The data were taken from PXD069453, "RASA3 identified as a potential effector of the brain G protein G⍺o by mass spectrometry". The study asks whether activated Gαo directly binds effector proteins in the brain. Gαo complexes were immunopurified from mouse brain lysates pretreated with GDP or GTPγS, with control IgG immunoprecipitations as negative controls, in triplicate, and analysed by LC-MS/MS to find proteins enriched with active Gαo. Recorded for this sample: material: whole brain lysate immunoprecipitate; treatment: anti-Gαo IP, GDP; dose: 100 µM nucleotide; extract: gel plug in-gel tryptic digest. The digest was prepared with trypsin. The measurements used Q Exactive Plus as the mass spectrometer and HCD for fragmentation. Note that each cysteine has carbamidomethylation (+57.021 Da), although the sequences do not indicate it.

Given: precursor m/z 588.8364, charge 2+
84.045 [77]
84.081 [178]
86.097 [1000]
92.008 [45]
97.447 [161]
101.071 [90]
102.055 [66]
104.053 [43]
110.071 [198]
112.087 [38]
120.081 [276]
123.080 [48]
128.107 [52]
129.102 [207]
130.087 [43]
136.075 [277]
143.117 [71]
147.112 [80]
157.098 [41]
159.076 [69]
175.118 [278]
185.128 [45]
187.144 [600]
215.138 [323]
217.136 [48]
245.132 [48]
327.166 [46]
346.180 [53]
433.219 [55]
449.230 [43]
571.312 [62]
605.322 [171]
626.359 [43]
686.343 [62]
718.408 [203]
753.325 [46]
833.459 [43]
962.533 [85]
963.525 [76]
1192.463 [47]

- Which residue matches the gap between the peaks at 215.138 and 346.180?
  Measured gap 131.042 versus residue mass 131.040: a match to methionine (M).

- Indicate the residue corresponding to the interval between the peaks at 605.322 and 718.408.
  That is a gap of 113.086, so it matches leucine or isoleucine (L/I) (residue mass 113.084).

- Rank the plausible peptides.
  TIMLLGVSSQK
Confidence in the match: 99%
Other possibilities: none

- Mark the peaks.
  Q-NH3 immonium (84.045), K-NH3 immonium (84.081), L/I immonium (86.097), Q immonium (101.071), M immonium (104.053), y1-H2O (129.102), y1-NH3 (130.087), y1 (147.112), internal-GV (157.098), a2 (187.144), b2 (215.138), internal-IM-CO (217.136), internal-IM (245.132), b3 (346.180), y4 (449.230), y6 (605.322), y7 (718.408), y9 (962.533)

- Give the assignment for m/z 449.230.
  Peak m/z 449.230 -> y4: the last 4 residues (SSQK), charge 1+.

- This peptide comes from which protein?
  RAS guanyl-releasing protein 1 (Rasgrp1, Q9Z1S3), residues 649 to 659.

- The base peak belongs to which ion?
  m/z 86.097 is identified as L/I immonium, representing the immonium ion of leucine or isoleucine.